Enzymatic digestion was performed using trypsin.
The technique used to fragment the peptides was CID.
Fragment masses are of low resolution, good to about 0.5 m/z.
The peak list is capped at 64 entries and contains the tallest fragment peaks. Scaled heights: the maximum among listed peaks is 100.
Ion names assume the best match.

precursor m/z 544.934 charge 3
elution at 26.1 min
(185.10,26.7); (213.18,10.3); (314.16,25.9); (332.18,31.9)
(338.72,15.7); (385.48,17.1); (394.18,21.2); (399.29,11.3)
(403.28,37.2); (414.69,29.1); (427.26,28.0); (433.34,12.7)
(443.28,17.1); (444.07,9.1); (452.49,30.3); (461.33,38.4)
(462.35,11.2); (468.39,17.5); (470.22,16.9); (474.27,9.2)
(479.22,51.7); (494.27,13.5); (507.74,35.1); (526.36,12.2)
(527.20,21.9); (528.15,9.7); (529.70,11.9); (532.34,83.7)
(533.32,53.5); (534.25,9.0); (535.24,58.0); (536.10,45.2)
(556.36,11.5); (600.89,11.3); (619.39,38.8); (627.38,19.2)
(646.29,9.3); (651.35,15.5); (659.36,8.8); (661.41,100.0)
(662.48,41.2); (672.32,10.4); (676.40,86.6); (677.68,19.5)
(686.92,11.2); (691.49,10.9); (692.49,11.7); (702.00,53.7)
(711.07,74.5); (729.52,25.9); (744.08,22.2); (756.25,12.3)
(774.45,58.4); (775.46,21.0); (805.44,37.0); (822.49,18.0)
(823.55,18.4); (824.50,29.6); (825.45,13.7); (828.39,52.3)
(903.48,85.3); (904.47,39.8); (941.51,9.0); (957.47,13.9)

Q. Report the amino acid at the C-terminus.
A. K = lysine.

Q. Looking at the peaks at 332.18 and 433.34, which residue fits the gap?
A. A residue mass of 101.05, that of threonine (T), matches the observed gap of 101.16.

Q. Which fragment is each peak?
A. 676.40 is y7, 711.07 is y14^2+, 828.39 is b8, 479.22 is b9^2+, 619.39 is y6, 403.28 is y8^2+, 805.44 is y8, 507.74 is b10^2+, 332.18 is y3, 414.69 is b8^2+, 729.52 is b7, 744.08 is b15^2+, 338.72 is y7^2+, 651.35 is b13^2+, 957.47 is b9, 433.34 is y4, 600.89 is b12^2+, 686.92 is b14^2+, 672.32 is b6, 213.18 is b2, 659.36 is y7-NH3

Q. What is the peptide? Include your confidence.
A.
1) VLPM(ox)NTGVEGGETANK (99%)